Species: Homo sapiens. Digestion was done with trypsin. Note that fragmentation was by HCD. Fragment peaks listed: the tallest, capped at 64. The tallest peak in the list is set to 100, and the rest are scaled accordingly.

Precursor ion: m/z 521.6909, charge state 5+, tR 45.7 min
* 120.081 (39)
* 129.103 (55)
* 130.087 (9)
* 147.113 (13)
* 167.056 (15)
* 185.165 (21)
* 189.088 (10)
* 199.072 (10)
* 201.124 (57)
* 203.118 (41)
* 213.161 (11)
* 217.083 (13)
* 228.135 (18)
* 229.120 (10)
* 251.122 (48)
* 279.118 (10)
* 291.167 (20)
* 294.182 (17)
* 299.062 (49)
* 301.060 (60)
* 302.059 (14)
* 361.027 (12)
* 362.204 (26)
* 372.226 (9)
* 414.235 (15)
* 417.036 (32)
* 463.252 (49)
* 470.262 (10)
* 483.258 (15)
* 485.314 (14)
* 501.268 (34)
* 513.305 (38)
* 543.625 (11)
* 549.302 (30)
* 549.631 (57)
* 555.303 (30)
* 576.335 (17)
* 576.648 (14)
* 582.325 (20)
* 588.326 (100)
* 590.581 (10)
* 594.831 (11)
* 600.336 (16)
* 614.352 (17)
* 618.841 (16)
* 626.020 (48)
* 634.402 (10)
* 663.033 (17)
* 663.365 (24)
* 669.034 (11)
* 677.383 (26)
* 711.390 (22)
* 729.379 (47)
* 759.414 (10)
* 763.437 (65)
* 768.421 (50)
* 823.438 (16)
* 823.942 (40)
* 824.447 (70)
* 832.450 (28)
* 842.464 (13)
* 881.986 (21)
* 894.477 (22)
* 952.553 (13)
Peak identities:
y16^3	588.326
y8	824.447
a2	201.124
y1-18	129.103
y14^2	768.421
y5	463.252
y17^3	626.020
b7	729.379
y15-17^2	823.942
immonium F	120.081
b5	513.305
y15^3	555.303
y15^2	832.450
y7	677.383
y4	362.204
y16^2	881.986
int. IV-28	185.165
b6-18	582.325
y3	291.167
int. VQ	228.135
y6	576.335
b6	600.336
y11^2	618.841
y15-18^2	823.438
b4	414.235
y9	952.553
int. SE	217.083
b8	842.464
y1	147.113
int. IV	213.161
y18^3	669.034
b2	229.120
int. EIVQ	470.262
y14-18^2	759.414
int. SE-18	199.072
int. SE-28	189.088
y1-17	130.087
int. KGVS	372.226
Top hit: DIKGVSEIVQNGKHFKFTITAGSK 99%
Mods: none
Theoretical neutral mass: 2603.4071 Da
Precursor mass error: +4.2 ppm
Neutral mass: 2603.418 Da
Order not shown by the fragments: D1-I2, K3-G4, N11-K13, H14-F15, G22-S23